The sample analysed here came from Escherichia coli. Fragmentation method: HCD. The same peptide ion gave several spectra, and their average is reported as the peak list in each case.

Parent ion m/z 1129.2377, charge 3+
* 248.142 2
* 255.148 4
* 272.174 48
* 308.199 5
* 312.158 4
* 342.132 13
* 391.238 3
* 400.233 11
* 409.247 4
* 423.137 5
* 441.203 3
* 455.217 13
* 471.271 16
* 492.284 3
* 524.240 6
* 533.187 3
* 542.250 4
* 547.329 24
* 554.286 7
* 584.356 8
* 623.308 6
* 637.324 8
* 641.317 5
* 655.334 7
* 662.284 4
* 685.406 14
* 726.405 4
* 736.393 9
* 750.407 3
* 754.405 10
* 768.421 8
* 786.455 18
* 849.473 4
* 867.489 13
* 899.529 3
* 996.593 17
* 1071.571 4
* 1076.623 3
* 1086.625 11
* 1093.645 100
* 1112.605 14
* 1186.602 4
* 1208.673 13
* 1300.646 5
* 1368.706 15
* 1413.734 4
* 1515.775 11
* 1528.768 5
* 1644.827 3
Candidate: VPEDLSIIGFDNIDLTQFC[+57.0215]DPPLTTIAQPR (0.99)
PTMs: carbamidomethylation on C19
Elemental formula: C151H237N37O49S
Calculated mass: 3384.6912 Da
Protein: HTH-type transcriptional repressor CytR (cytR, P0ACN7)
Protein positions: 271-300
Protein's organism: Escherichia coli
Order not shown by the fragments: V1-D4, G9-F10, L15-Q17, P22-L23, P29-R30
Identified fragments:
- y_2-NH3+, 255.148
- y_2+, 272.174
- internal PPL, 308.199
- internal PED, 342.132
- y_3+, 400.233
- internal PPLT, 409.247
- internal FC[+57.0215]D, 423.137
- b_4+, 441.203
- internal PEDL, 455.217
- y_4+, 471.271
- internal PEDLS, 542.250
- y_10++, 547.329
- b_5+, 554.286
- y_5+, 584.356
- b_6-H2O+, 623.308
- b_6+, 641.317
- internal PEDLSI, 655.334
- y_6+, 685.406
- a_7+, 726.405
- b_7-H2O+, 736.393
- b_7+, 754.405
- y_7+, 786.455
- b_8-H2O+, 849.473
- b_8+, 867.489
- y_9+, 996.593
- b_10+, 1071.571
- y_10-NH3+, 1076.623
- y_10+, 1093.645
- b_11+, 1186.602
- y_11+, 1208.673
- b_12+, 1300.646
- y_12+, 1368.706
- b_13+, 1413.734
- y_13+, 1515.775
- b_14+, 1528.768